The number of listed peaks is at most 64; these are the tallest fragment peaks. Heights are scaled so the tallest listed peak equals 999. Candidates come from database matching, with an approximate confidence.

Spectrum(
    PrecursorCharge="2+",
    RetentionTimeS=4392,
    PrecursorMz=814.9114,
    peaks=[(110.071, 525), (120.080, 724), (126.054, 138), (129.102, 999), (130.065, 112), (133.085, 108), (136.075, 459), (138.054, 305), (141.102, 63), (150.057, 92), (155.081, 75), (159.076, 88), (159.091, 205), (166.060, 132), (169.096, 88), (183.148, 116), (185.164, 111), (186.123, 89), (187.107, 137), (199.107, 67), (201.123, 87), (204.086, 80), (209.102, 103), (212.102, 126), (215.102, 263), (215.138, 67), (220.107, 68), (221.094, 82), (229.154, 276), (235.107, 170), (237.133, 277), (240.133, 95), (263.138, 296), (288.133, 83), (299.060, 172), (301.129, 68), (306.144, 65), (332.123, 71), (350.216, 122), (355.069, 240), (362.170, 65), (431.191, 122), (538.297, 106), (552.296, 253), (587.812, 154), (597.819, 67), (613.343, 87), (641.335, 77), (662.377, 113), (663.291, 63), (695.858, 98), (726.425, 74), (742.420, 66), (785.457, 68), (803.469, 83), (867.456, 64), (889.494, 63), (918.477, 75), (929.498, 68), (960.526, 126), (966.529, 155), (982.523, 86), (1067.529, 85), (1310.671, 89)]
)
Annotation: y1 at 150.057 | y2 at 221.094 | y6 at 663.291 | y9 at 1067.529 | b2 at 215.102 | b3 at 362.170 | b7 at 803.469 | b8 at 966.529 | b9++ at 552.296 | b10++ at 587.812 | b4-H2O at 431.191 | b7-H2O at 785.457 | b12-H2O++ at 695.858 | a2 at 187.107 | int. AFS-H2O at 288.133 | int. AFS at 306.144 | imm. H at 110.071 | imm. F at 120.080 | imm. Y at 136.075
ID: VDFSLKLYHAFSAM (very high, 99%)
Molecular formula: C77H113N17O20S | Calculated monoisotopic mass: 1627.8069 Da | Precursor error: +0.9 ppm | Intensity explained: 37% | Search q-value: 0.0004 | Taxon: Homo sapiens

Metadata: Sampled organism(s): Homo sapiens. No protease digestion was performed before the peptides were measured. Acquisition details: instrument LTQ Orbitrap, fragmentation HCD.